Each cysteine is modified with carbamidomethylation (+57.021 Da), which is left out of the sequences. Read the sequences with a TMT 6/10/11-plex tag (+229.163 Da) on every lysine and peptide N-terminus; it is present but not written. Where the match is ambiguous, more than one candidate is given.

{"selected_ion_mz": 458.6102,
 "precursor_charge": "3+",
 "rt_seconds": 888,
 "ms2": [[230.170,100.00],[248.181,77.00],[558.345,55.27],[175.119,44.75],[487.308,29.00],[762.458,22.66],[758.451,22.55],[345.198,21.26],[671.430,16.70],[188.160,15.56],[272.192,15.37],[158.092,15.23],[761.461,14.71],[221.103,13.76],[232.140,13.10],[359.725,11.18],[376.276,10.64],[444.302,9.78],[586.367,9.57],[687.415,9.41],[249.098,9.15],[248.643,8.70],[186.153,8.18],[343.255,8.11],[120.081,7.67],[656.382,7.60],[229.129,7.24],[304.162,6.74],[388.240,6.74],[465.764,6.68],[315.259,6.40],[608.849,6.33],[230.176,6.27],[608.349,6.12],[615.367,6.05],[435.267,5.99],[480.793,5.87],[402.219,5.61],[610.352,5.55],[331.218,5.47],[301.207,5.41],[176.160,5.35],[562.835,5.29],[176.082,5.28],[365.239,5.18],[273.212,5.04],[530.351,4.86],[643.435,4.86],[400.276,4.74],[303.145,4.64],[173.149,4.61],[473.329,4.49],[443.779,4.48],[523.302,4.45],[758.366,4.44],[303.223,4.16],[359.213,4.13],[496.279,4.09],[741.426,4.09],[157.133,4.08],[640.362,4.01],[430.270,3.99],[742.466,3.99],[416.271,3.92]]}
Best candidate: ITPDKEGR
Confidence: 98%
Chemical formula: C54[13C]8H106N14[15N]2O18; Monoisotopic mass: 1372.8080 Da; Share of listed intensity explained: 31%; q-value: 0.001; Measured neutral mass: 1372.809 Da
Peak labels: 158.092 is y1-17; 175.119 is y1; 230.170 is intact tag; 232.140 is y2; 315.259 is a1; 343.255 is b1; 359.725 is y4^2; 444.302 is b2; 465.764 is y6^2; 562.835 is b6-18^2; 656.382 is b4; 687.415 is p^2

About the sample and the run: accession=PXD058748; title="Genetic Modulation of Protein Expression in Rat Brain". Sample from Rattus norvegicus. Experimental condition: material: whole brain. Digestion was done with trypsin. Mass spectrometer Orbitrap Fusion, fragmentation HCD.